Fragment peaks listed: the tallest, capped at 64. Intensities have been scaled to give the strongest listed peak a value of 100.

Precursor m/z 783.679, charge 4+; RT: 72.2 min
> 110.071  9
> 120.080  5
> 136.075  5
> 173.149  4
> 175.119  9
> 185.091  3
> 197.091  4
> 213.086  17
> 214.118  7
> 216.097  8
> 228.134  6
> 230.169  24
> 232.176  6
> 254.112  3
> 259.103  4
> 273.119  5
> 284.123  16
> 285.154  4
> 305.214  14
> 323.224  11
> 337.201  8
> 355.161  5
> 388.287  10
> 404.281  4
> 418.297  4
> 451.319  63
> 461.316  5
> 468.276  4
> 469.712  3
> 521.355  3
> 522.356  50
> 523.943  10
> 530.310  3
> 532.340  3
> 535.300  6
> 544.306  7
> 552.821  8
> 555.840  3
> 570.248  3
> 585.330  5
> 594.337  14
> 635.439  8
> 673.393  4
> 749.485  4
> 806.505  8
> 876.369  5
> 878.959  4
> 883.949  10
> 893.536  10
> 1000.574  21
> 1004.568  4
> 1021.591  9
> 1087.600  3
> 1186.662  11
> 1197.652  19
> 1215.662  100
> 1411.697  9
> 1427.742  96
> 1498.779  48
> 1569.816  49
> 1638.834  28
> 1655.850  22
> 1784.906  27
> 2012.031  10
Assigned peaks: int. PD-CO = 185.09, int. PD = 213.09, int. NV = 214.12, int. SQ = 216.10, int. LN = 228.13, int. SGN = 259.10, int. GASG = 273.12, int. PDA = 284.12, int. GNL = 285.15, whole tag = 305.21, b3²⁺ = 337.20, int. PDAA = 355.16, y1 = 451.32, b1 = 461.32, y2 = 522.36, b7-H2O²⁺ = 535.30, b7²⁺ = 544.31, int. PDAASQ = 570.25, y3 = 635.44, b3 = 673.39, y4 = 749.49, y5 = 806.51, b14-H2O²⁺ = 883.95, y6 = 893.54, b6 = 1000.57, y8-NH3 = 1004.57, y8 = 1021.59, b7 = 1087.60, b8-H2O = 1197.65, b8 = 1215.66, b10 = 1427.74, b11 = 1498.78, b12 = 1569.82, b13-H2O = 1638.83, b14 = 1784.91, b16 = 2012.03
Best match: [TMTpro]-RPDVVESQPDAASQLNVGASGNLAK[TMTpro]
Assignment confidence: near certain, 99%
Other contenders: none close
Chemical formula: C121[13C]14H225N35[15N]4O45
Calculated mass: 3130.6868 Da
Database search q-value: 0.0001
Taxon: Mus musculus
Neutral mass: 3130.687 Da
Stretches of unproven order: P2-D3, V4-E6, P9-D10, S13-Q14, L15-N16, G18-A19

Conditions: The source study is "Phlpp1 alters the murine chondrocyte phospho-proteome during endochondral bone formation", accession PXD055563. The material is from Mus musculus. Recorded for this sample: material: chondrocytes; extract: total protein (unenriched); fraction: 11. Digestion enzyme: trypsin. Note that the instrument was Orbitrap Fusion Lumos.